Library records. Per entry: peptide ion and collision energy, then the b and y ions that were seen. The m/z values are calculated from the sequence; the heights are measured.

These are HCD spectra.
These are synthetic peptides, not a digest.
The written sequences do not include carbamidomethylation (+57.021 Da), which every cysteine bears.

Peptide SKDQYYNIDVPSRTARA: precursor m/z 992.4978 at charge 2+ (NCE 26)
317.193 3 y3
331.161 2 b3
418.241 3 y4
429.251 2 y8²⁺
622.283 4 b5
758.427 11 y7
785.346 4 b6
827.421 100 y14²⁺
857.495 76 y8
884.934 13 y15²⁺
899.389 2 b7
947.974 15 b16²⁺
972.522 5 y9
1012.473 4 b8
1127.500 52 b9
1226.569 6 b10

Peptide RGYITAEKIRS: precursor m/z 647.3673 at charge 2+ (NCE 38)
262.151 20 y2
375.235 10 y3
503.330 54 y4
516.795 22 b9²⁺
591.325 17 b5
594.846 94 b10²⁺
632.373 16 y5
662.362 30 b6
703.410 25 y6
791.405 100 b7
804.457 47 y7
917.541 21 y8
919.500 63 b8
1032.584 28 b9
1080.605 21 y9
1137.626 52 y10

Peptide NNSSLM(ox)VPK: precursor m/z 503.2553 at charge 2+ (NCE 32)
147.113 13 y1
229.093 42 b2
244.166 100 y2
302.180 3 y5²⁺
316.125 8 b3
343.234 23 y3
345.696 1 y6²⁺
389.212 1 y7²⁺
446.234 1 y8²⁺
490.269 26 y4
516.241 3 b5
603.353 38 y5
690.385 54 y6
777.417 56 y7
891.460 6 y8

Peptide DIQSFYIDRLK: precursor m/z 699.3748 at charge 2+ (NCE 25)
147.113 12 y1
229.118 30 b2
260.197 7 y2
357.177 34 b3
416.298 33 y3
444.209 21 b4
477.774 2 y7²⁺
521.290 9 y8²⁺
531.325 22 y4
569.780 7 b9²⁺
585.319 100 y9²⁺
591.277 7 b5
641.861 47 y10²⁺
644.409 32 y5
754.341 14 b6
807.472 72 y6
867.425 3 b7
954.541 38 y7
982.452 4 b8
1041.573 80 y8
1138.553 8 b9
1169.631 25 y9
1251.637 13 b10

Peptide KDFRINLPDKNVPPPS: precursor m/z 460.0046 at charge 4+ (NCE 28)
106.050 31 y1
203.103 100 y2
244.129 5 b2
300.155 54 y3
387.716 7 b6²⁺
397.208 20 y4
444.259 19 b7²⁺
447.914 9 b11³⁺
480.937 98 b12³⁺
513.288 51 b13³⁺
532.293 4 y10²⁺
545.639 15 b14³⁺
550.298 27 b9²⁺
589.314 10 y11²⁺
614.346 36 b10²⁺
671.367 7 b11²⁺
720.902 4 b12²⁺
769.428 8 b13²⁺
774.426 5 b6
887.510 7 b7

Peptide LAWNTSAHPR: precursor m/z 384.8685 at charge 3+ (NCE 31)
175.119 22 y1
185.128 32 b2
240.638 5 y4²⁺
272.172 70 y2
284.154 5 y5²⁺
334.677 13 y6²⁺
391.699 13 y7²⁺
409.231 26 y3
480.268 33 y4
484.738 14 y8²⁺
520.257 11 y9²⁺
567.300 67 y5
668.347 69 y6
782.390 100 y7

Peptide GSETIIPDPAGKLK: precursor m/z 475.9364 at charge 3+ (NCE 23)
145.061 18 b2
147.113 3 y1
260.197 1 y2
274.103 5 b3
307.205 48 y6²⁺
364.719 1 y7²⁺
375.151 10 b4
413.245 100 y8²⁺
445.313 6 y4
469.787 66 y9²⁺
488.235 8 b5
516.350 4 y5
526.329 19 y10²⁺
576.853 48 y11²⁺
601.319 5 b6
613.403 26 y6
640.348 1 b13²⁺
641.374 30 y12²⁺
728.430 4 y7
813.399 1 b8
825.483 33 y8
938.567 3 y9

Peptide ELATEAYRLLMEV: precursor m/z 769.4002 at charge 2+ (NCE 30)
118.086 29 y1
243.134 74 b2
247.129 23 y2
314.171 37 b3
378.169 41 y3
760.439 26 y6
923.502 36 y7
934.463 27 b8
994.539 91 y8
1047.547 41 b9
1123.582 70 y9
1160.631 90 b10
1224.629 100 y10
1291.672 58 b11
1295.666 88 y11

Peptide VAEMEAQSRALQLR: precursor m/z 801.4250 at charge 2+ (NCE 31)
171.113 29 b2
175.119 76 y1
288.203 11 y2
300.155 44 b3
416.262 10 y3
422.262 2 y7²⁺
431.196 9 b4
486.291 2 y8²⁺
521.809 76 y9²⁺
529.346 10 y4
537.256 5 b10²⁺
560.238 11 b5
586.331 6 y10²⁺
593.798 2 b11²⁺
600.383 23 y5
631.276 8 b6
651.851 100 y11²⁺
657.827 5 b12²⁺
714.369 2 b13²⁺
716.372 13 y12²⁺
751.891 10 y13²⁺
759.334 5 b7
843.516 3 y7
1002.467 10 b9
1042.612 3 y9
1073.504 6 b10
1186.589 14 b11
1314.647 13 b12
1427.731 27 b13

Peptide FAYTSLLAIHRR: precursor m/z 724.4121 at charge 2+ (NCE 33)
175.119 100 y1
219.113 49 b2
331.220 6 y2
382.176 23 b3
383.246 7 y6²⁺
439.788 6 y7²⁺
468.279 15 y3
483.224 10 b4
483.304 20 y8²⁺
533.828 18 y9²⁺
581.363 9 y4
615.359 39 y10²⁺
650.878 28 y11²⁺
652.400 24 y5
683.340 6 b6
765.484 22 y6
867.461 9 b8
878.568 9 y7
965.600 18 y8
1066.648 14 y9
1229.711 12 y10
1273.705 34 b11

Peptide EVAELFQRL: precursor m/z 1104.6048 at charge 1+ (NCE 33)
229.118 19 b2
288.203 18 y2
300.155 27 b3
416.262 16 y3
429.198 68 b4
542.282 43 b5
563.330 34 y4
676.414 100 y5
689.350 19 b6
805.457 6 y6
876.494 10 y7
973.510 81 b8
975.562 53 y8